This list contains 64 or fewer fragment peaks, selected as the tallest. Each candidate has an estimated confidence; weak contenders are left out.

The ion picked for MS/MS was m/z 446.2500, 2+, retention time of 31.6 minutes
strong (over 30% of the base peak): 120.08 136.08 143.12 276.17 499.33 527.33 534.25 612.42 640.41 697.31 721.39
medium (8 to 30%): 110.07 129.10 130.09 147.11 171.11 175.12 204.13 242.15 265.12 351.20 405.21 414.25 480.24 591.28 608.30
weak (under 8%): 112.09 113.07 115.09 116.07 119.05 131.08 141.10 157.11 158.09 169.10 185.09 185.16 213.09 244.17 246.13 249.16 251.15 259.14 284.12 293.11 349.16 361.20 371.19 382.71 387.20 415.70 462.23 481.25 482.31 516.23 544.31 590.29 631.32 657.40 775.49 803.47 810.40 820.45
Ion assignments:
147.11  y1 +K
204.13  y2 +G
351.20  y3 +F
480.24  y4 +E
608.30  y5 +Q
721.39  y6 +L
361.20  y6 2+
820.45  y7 +V
171.11  b2 +AV
129.10  y1-H2O
130.09  y1-NH3
462.23  y4-H2O
590.29  y5-H2O
591.28  y5-NH3
143.12  a2
371.19  internal-LQE
120.08  immonium F
Proposed peptide: AVLQEFGK
Probability: 0.99
PTMs: none
Molecular formula: C41H66N10O12
Error: -0.8 ppm
Explained intensity: 30%
Bonds covered: 7 of 7
From protein: Dehydrogenase/reductase SDR family member 7 (Dhrs7, Q9CXR1)
Location: 124-131
Organism: Mus musculus
Precursor neutral mass: 890.485 Da
Apparently also in the isolation window: RISGLIYEETR, 3+, precursor 446.24. Ions: y1 175.12, y2 276.17, y3 405.21, b4 414.25, b5 527.33, y4 534.25, b6 640.41, y5 697.31, b7 803.47, y6 810.40

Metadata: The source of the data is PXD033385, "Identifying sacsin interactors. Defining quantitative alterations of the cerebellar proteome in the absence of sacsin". Organisms in this study: Homo sapiens and Mus musculus. Recorded for this sample: strain: C57BL/6; material: cerebellum; genotype: wild type; extract: whole tissue lysate (8 M urea); method: Orbitrap Exploris 480. Peptides were generated by digestion with trypsin. The method of fragmentation was HCD.